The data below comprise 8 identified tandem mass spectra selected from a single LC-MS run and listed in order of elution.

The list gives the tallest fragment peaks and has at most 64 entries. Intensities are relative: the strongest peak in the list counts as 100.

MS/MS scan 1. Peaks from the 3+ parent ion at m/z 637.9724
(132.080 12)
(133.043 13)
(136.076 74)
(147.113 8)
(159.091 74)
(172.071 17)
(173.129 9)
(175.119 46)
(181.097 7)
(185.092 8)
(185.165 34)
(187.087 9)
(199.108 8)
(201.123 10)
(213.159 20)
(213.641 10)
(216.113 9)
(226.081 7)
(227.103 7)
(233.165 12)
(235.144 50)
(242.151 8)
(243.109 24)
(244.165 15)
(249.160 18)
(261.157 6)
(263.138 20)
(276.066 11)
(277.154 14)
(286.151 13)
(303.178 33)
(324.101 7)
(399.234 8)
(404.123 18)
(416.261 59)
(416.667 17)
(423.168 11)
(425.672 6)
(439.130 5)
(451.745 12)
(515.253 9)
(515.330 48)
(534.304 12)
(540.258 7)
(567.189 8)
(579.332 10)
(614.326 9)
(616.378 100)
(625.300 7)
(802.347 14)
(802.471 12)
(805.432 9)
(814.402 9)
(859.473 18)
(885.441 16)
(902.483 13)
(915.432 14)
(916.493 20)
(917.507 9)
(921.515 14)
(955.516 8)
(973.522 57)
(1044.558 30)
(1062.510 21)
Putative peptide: VYC(cam)DQTTAGGGWTVIQR
Match probability: 0.99
Molecular formula: C82H126N24O27S
Theoretical neutral mass: 1910.8945 Da
Interpreted peaks:
(132.080 12) n/a
(133.043 13) Imm-C(cam)
(136.076 74) Imm-Y
(147.113 8) n/a
(159.091 74) Imm-W
(172.071 17) int GGG
(173.129 9) int TV-CO
(175.119 46) y1
(181.097 7) n/a
(185.092 8) n/a
(185.165 34) int VI-CO
(187.087 9) n/a
(199.108 8) n/a
(201.123 10) int TV
(213.159 20) int VI
(213.641 10) n/a
(216.113 9) n/a
(226.081 7) n/a
(227.103 7) n/a
(233.165 12) n/a
(235.144 50) a2
(242.151 8) int IQ
(243.109 24) int AGGG
(244.165 15) n/a
(249.160 18) n/a
(261.157 6) n/a
(263.138 20) b2
(276.066 11) int C(cam)D
(277.154 14) n/a
(286.151 13) y2-NH3
(303.178 33) y2
(324.101 7) int YC(cam)
(399.234 8) y3-NH3
(404.123 18) int C(cam)DQ
(416.261 59) y3
(416.667 17) n/a
(423.168 11) b3
(425.672 6) n/a
(439.130 5) int YC(cam)D
(451.745 12) n/a
(515.253 9) n/a
(515.330 48) y4
(534.304 12) n/a
(540.258 7) n/a
(567.189 8) int YC(cam)DQ
(579.332 10) n/a
(614.326 9) n/a
(616.378 100) y5
(625.300 7) n/a
(802.347 14) n/a
(802.471 12) n/a
(805.432 9) n/a
(814.402 9) n/a
(859.473 18) y7
(885.441 16) n/a
(902.483 13) n/a
(915.432 14) n/a
(916.493 20) y8
(917.507 9) n/a
(921.515 14) n/a
(955.516 8) y9-H2O
(973.522 57) y9
(1044.558 30) y10
(1062.510 21) n/a
Likely co-fragmented peptide: YLIAAEVPDAGR (2+, m/z 637.84): b2 at 277.154 | y5 at 515.253 | y6 at 614.326 | y8 at 814.402 | y9 at 885.441

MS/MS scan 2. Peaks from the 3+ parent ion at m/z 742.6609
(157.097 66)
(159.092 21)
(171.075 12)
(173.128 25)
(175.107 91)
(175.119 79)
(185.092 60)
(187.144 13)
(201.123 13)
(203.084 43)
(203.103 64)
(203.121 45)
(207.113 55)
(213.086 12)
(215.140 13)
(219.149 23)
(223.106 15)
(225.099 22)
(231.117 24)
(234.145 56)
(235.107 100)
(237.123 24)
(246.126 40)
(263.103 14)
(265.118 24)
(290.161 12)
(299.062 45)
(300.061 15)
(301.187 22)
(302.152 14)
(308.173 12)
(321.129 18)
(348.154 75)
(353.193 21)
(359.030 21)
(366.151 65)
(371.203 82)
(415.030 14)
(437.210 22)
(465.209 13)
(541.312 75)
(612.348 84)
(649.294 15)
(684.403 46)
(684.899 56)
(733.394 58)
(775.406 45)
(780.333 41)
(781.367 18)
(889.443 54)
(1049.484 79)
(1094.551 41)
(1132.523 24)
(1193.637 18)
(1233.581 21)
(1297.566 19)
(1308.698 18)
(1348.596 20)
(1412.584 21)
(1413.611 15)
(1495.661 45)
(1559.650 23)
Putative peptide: TTYAMVFDTM(ox)C(cam)NYAGLHSK
Match probability: 0.99
Molecular formula: C96H144N24O31S3
Theoretical neutral mass: 2224.9591 Da
Protein: Transglutaminase-like domain-containing protein (DPMN_165243, A0A9D4EVQ6)
Interpreted peaks:
(157.097 66) n/a
(159.092 21) n/a
(171.075 12) n/a
(173.128 25) n/a
(175.107 91) a2
(175.119 79) n/a
(185.092 60) b2-H2O
(187.144 13) n/a
(201.123 13) n/a
(203.084 43) int AM
(203.103 64) b2
(203.121 45) int MV-CO
(207.113 55) int YA-CO
(213.086 12) n/a
(215.140 13) n/a
(219.149 23) n/a
(223.106 15) n/a
(225.099 22) int HS
(231.117 24) int MV
(234.145 56) y2
(235.107 100) int YA
(237.123 24) int TY-CO
(246.126 40) n/a
(263.103 14) int FD
(265.118 24) int TY
(290.161 12) n/a
(299.062 45) n/a
(300.061 15) n/a
(301.187 22) n/a
(302.152 14) int AMV
(308.173 12) int GLH
(321.129 18) n/a
(348.154 75) b3-H2O
(353.193 21) y3-H2O
(359.030 21) n/a
(366.151 65) int YAM
(371.203 82) y3
(415.030 14) n/a
(437.210 22) b4
(465.209 13) n/a
(541.312 75) y5
(612.348 84) y6
(649.294 15) y11^2
(684.403 46) n/a
(684.899 56) n/a
(733.394 58) n/a
(775.406 45) y7
(780.333 41) y13^2
(781.367 18) n/a
(889.443 54) y8
(1049.484 79) y9
(1094.551 41) n/a
(1132.523 24) y10-CH4SO
(1193.637 18) n/a
(1233.581 21) n/a
(1297.566 19) y11
(1308.698 18) n/a
(1348.596 20) y12-CH4SO
(1412.584 21) y12
(1413.611 15) n/a
(1495.661 45) y13-CH4SO
(1559.650 23) y13

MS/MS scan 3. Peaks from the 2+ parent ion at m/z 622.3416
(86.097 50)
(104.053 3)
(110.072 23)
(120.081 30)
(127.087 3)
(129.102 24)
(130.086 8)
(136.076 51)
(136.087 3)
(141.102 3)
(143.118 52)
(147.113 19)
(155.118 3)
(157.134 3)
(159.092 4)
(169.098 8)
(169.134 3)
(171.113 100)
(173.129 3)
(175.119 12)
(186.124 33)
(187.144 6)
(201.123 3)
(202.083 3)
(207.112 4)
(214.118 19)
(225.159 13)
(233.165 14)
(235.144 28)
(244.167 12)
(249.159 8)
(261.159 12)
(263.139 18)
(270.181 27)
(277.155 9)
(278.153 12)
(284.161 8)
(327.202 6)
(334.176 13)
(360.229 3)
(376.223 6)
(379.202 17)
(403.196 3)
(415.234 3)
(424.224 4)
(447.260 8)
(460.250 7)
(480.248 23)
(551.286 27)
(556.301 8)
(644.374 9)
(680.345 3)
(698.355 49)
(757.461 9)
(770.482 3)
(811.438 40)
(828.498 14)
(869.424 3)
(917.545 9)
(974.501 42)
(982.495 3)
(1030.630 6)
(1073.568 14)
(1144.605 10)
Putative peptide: VAVYLFATTMK
Match probability: 0.99
Molecular formula: C59H94N12O15S
Theoretical neutral mass: 1242.6682 Da
Protein: C3/C5 convertase (DPMN_149288, A0A9D4FB33)
Interpreted peaks:
(86.097 50) Imm-L/I
(104.053 3) Imm-M
(110.072 23) n/a
(120.081 30) Imm-F
(127.087 3) n/a
(129.102 24) y1-H2O
(130.086 8) y1-NH3
(136.076 51) Imm-Y
(136.087 3) n/a
(141.102 3) n/a
(143.118 52) a2
(147.113 19) y1
(155.118 3) n/a
(157.134 3) n/a
(159.092 4) n/a
(169.098 8) n/a
(169.134 3) n/a
(171.113 100) b2
(173.129 3) n/a
(175.119 12) n/a
(186.124 33) n/a
(187.144 6) n/a
(201.123 3) n/a
(202.083 3) n/a
(207.112 4) n/a
(214.118 19) n/a
(225.159 13) n/a
(233.165 14) int LF-CO
(235.144 28) int VY-CO
(244.167 12) n/a
(249.159 8) int YL-CO
(261.159 12) int LF
(263.139 18) int VY
(270.181 27) b3
(277.155 9) int YL
(278.153 12) y2
(284.161 8) n/a
(327.202 6) n/a
(334.176 13) int AVY
(360.229 3) n/a
(376.223 6) int VYL
(379.202 17) y3
(403.196 3) n/a
(415.234 3) b4-H2O
(424.224 4) int YLF
(447.260 8) int AVYL
(460.250 7) n/a
(480.248 23) y4
(551.286 27) y5
(556.301 8) n/a
(644.374 9) n/a
(680.345 3) y6-H2O
(698.355 49) y6
(757.461 9) n/a
(770.482 3) n/a
(811.438 40) y7
(828.498 14) n/a
(869.424 3) n/a
(917.545 9) n/a
(974.501 42) y8
(982.495 3) n/a
(1030.630 6) n/a
(1073.568 14) y9
(1144.605 10) y10
Likely co-fragmented peptide: LSTIALALGVER (2+, m/z 621.88): y1 at 175.119 | b2 at 201.123 | y4 at 460.250 | y6 at 644.374 | y7 at 757.461 | y8 at 828.498

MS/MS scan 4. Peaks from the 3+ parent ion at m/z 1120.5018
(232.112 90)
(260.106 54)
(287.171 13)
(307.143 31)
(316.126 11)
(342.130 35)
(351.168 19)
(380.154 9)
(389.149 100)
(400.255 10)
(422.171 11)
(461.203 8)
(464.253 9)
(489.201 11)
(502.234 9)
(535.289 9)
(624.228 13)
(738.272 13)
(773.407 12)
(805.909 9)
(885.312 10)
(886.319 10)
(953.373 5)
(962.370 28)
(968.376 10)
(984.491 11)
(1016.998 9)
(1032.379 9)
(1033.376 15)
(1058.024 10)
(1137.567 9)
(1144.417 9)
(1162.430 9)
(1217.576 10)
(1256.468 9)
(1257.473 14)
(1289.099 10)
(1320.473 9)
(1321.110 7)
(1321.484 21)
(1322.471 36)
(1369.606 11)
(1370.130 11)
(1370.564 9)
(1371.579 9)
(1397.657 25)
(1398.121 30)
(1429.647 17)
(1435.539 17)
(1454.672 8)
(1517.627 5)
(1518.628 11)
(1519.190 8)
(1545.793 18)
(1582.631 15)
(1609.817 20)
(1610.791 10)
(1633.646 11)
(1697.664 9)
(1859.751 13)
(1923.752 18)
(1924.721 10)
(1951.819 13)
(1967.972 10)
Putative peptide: C(cam)VEIGC(cam)GSC(cam)SAFGTTYPGERPFEVYALGM(ox)K
Match probability: 0.90
Molecular formula: C145H219N37O47S4
Theoretical neutral mass: 3358.4767 Da
Protein: Uncharacterized protein (DPMN_031324, A0A9D4RH80)
Interpreted peaks:
(232.112 90) a2
(260.106 54) b2
(287.171 13) y3-CH4SO
(307.143 31) n/a
(316.126 11) n/a
(342.130 35) n/a
(351.168 19) y3
(380.154 9) n/a
(389.149 100) b3
(400.255 10) y4-CH4SO
(422.171 11) n/a
(461.203 8) n/a
(464.253 9) y4
(489.201 11) n/a
(502.234 9) b4
(535.289 9) y5
(624.228 13) n/a
(738.272 13) n/a
(773.407 12) n/a
(805.909 9) n/a
(885.312 10) n/a
(886.319 10) n/a
(953.373 5) n/a
(962.370 28) n/a
(968.376 10) n/a
(984.491 11) n/a
(1016.998 9) n/a
(1032.379 9) n/a
(1033.376 15) n/a
(1058.024 10) n/a
(1137.567 9) n/a
(1144.417 9) n/a
(1162.430 9) n/a
(1217.576 10) n/a
(1256.468 9) n/a
(1257.473 14) n/a
(1289.099 10) y24-CH4SO^2
(1320.473 9) n/a
(1321.110 7) y24^2
(1321.484 21) n/a
(1322.471 36) n/a
(1369.606 11) n/a
(1370.130 11) n/a
(1370.564 9) n/a
(1371.579 9) n/a
(1397.657 25) n/a
(1398.121 30) n/a
(1429.647 17) y26^2
(1435.539 17) n/a
(1454.672 8) n/a
(1517.627 5) n/a
(1518.628 11) n/a
(1519.190 8) n/a
(1545.793 18) n/a
(1582.631 15) n/a
(1609.817 20) y14
(1610.791 10) n/a
(1633.646 11) n/a
(1697.664 9) n/a
(1859.751 13) n/a
(1923.752 18) n/a
(1924.721 10) n/a
(1951.819 13) n/a
(1967.972 10) y18-CH4SO
Likely co-fragmented peptide: NSNPEDFLC(cam)QFM(ox)NSDDC(cam)K (2+, m/z 1118.93): y2 at 307.143 | b3 at 316.126 | y3 at 422.171 | y5 at 624.228 | y6 at 738.272 | y7 at 885.312 | y8 at 1032.379 | y10 at 1320.473

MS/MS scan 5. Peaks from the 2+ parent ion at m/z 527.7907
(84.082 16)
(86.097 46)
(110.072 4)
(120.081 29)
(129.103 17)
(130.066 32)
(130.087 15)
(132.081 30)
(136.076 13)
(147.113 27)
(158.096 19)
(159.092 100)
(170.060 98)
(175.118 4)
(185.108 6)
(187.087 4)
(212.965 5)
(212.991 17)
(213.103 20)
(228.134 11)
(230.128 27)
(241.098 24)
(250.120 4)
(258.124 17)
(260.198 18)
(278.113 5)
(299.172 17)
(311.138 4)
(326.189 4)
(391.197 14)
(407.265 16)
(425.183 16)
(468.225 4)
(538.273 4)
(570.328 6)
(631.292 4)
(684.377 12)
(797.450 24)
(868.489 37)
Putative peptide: WALNYFLK
Match probability: 0.99
Molecular formula: C54H75N11O11
Theoretical neutral mass: 1053.5648 Da
Protein: Endoglucanase (DPMN_065642, A0A9D3YWV0)
Interpreted peaks:
(84.082 16) Imm-K-NH3
(86.097 46) Imm-L/I
(110.072 4) n/a
(120.081 29) Imm-F
(129.103 17) y1-H2O
(130.066 32) n/a
(130.087 15) y1-NH3
(132.081 30) n/a
(136.076 13) Imm-Y
(147.113 27) y1
(158.096 19) n/a
(159.092 100) Imm-W
(170.060 98) n/a
(175.118 4) n/a
(185.108 6) n/a
(187.087 4) n/a
(212.965 5) n/a
(212.991 17) n/a
(213.103 20) n/a
(228.134 11) int LN
(230.128 27) a2
(241.098 24) n/a
(250.120 4) int NY-CO
(258.124 17) b2
(260.198 18) y2
(278.113 5) int NY
(299.172 17) int ALN
(311.138 4) int YF
(326.189 4) n/a
(391.197 14) int LNY
(407.265 16) y3
(425.183 16) int NYF
(468.225 4) b4-NH3
(538.273 4) n/a
(570.328 6) y4
(631.292 4) b5-NH3
(684.377 12) y5
(797.450 24) y6
(868.489 37) y7

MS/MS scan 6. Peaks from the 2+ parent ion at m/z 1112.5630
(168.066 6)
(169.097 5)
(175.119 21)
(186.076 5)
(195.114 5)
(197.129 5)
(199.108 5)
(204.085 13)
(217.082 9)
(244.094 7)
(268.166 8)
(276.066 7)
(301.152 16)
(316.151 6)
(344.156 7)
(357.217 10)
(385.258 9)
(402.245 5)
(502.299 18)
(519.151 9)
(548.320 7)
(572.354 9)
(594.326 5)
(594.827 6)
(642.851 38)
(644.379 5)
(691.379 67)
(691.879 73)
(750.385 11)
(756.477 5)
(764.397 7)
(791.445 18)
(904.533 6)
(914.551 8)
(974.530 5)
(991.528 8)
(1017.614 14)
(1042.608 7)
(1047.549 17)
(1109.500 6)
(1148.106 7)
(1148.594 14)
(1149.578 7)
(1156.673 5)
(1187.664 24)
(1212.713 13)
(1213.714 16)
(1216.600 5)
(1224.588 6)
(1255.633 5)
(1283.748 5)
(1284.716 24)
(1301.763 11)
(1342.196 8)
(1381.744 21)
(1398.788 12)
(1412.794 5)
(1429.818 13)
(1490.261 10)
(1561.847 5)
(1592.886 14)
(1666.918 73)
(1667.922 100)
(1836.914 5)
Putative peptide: DC(cam)NELYQNGILISGVYPIR
Match probability: 0.99
Molecular formula: C98H154N26O31S
Theoretical neutral mass: 2223.0994 Da
Protein: Fibrinogen C-terminal domain-containing protein (DPMN_007927, A0A9D4MU65)
Interpreted peaks:
(168.066 6) n/a
(169.097 5) n/a
(175.119 21) y1
(186.076 5) n/a
(195.114 5) n/a
(197.129 5) n/a
(199.108 5) n/a
(204.085 13) n/a
(217.082 9) n/a
(244.094 7) n/a
(268.166 8) n/a
(276.066 7) b2
(301.152 16) n/a
(316.151 6) n/a
(344.156 7) n/a
(357.217 10) n/a
(385.258 9) y3
(402.245 5) n/a
(502.299 18) n/a
(519.151 9) b4
(548.320 7) y4
(572.354 9) n/a
(594.326 5) n/a
(594.827 6) n/a
(642.851 38) n/a
(644.379 5) n/a
(691.379 67) n/a
(691.879 73) n/a
(750.385 11) n/a
(756.477 5) n/a
(764.397 7) n/a
(791.445 18) y7
(904.533 6) y8
(914.551 8) n/a
(974.530 5) n/a
(991.528 8) n/a
(1017.614 14) y9
(1042.608 7) n/a
(1047.549 17) n/a
(1109.500 6) n/a
(1148.106 7) n/a
(1148.594 14) n/a
(1149.578 7) n/a
(1156.673 5) n/a
(1187.664 24) n/a
(1212.713 13) n/a
(1213.714 16) n/a
(1216.600 5) n/a
(1224.588 6) n/a
(1255.633 5) n/a
(1283.748 5) y12-H2O
(1284.716 24) n/a
(1301.763 11) y12
(1342.196 8) n/a
(1381.744 21) n/a
(1398.788 12) n/a
(1412.794 5) y13-NH3
(1429.818 13) y13
(1490.261 10) n/a
(1561.847 5) n/a
(1592.886 14) y14
(1666.918 73) n/a
(1667.922 100) n/a
(1836.914 5) n/a
Likely co-fragmented peptide: SEVAC(cam)DYNAGLQSALAGLINR (2+, m/z 1111.55): b2 at 217.082 | b3 at 316.151 | y3 at 402.245 | y5 at 572.354 | y7 at 756.477 | y9 at 914.551 | y10 at 1042.608 | y12 at 1212.713

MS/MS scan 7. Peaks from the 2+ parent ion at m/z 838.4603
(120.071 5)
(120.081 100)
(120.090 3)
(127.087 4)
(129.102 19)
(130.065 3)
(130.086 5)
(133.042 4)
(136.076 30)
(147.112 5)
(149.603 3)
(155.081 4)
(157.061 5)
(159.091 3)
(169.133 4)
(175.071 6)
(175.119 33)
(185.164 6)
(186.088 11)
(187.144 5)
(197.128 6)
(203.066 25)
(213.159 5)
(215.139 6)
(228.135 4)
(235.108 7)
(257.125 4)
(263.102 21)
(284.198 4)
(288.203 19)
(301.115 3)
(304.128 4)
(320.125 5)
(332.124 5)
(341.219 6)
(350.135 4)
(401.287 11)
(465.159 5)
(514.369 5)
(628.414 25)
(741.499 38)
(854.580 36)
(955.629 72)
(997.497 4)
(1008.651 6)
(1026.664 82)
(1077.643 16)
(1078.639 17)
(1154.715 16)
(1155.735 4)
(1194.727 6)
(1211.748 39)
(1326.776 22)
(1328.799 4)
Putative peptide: SDFDGQATLLNLLLR
Match probability: 0.90
Molecular formula: C74H122N20O24
Theoretical neutral mass: 1674.8941 Da
Protein: 26S proteasome regulatory subunit RPN3 (DPMN_078434, A0A9D4BQ80)
Interpreted peaks:
(120.071 5) n/a
(120.081 100) Imm-F
(120.090 3) n/a
(127.087 4) n/a
(129.102 19) n/a
(130.065 3) n/a
(130.086 5) n/a
(133.042 4) n/a
(136.076 30) n/a
(147.112 5) n/a
(149.603 3) n/a
(155.081 4) n/a
(157.061 5) n/a
(159.091 3) n/a
(169.133 4) n/a
(175.071 6) a2
(175.119 33) y1
(185.164 6) n/a
(186.088 11) int GQ
(187.144 5) int TL-CO
(197.128 6) int TL-H2O
(203.066 25) b2
(213.159 5) n/a
(215.139 6) int TL
(228.135 4) int LN
(235.108 7) int DF-CO
(257.125 4) int GQA
(263.102 21) int DF
(284.198 4) n/a
(288.203 19) y2
(301.115 3) int DGQ
(304.128 4) n/a
(320.125 5) int FDG
(332.124 5) b3-H2O
(341.219 6) int LLN
(350.135 4) b3
(401.287 11) y3
(465.159 5) b4
(514.369 5) y4
(628.414 25) y5
(741.499 38) y6
(854.580 36) y7
(955.629 72) y8
(997.497 4) n/a
(1008.651 6) y9-H2O
(1026.664 82) y9
(1077.643 16) n/a
(1078.639 17) n/a
(1154.715 16) y10
(1155.735 4) n/a
(1194.727 6) y11-NH3
(1211.748 39) y11
(1326.776 22) y12
(1328.799 4) n/a

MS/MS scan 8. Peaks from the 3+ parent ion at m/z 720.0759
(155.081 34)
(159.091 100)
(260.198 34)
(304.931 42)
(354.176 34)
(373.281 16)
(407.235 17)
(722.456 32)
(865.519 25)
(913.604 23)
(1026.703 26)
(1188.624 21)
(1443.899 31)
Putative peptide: GPSGMWVGFNVIDKALLLLK
Match probability: 0.90
Molecular formula: C102H164N24O25S
Theoretical neutral mass: 2157.2020 Da
Interpreted peaks:
(155.081 34) b2
(159.091 100) Imm-W
(260.198 34) y2
(304.931 42) n/a
(354.176 34) n/a
(373.281 16) y3
(407.235 17) n/a
(722.456 32) y13^2
(865.519 25) n/a
(913.604 23) y8
(1026.703 26) y9
(1188.624 21) n/a
(1443.899 31) y13

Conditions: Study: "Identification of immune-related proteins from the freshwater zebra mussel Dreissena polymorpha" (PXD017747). In terms of species, the sample is from Dreissena polymorpha. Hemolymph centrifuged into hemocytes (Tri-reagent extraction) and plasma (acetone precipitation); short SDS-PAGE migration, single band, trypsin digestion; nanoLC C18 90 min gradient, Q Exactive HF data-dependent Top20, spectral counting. Digested with trypsin. Tandem mass spectra were obtained on Q Exactive HF.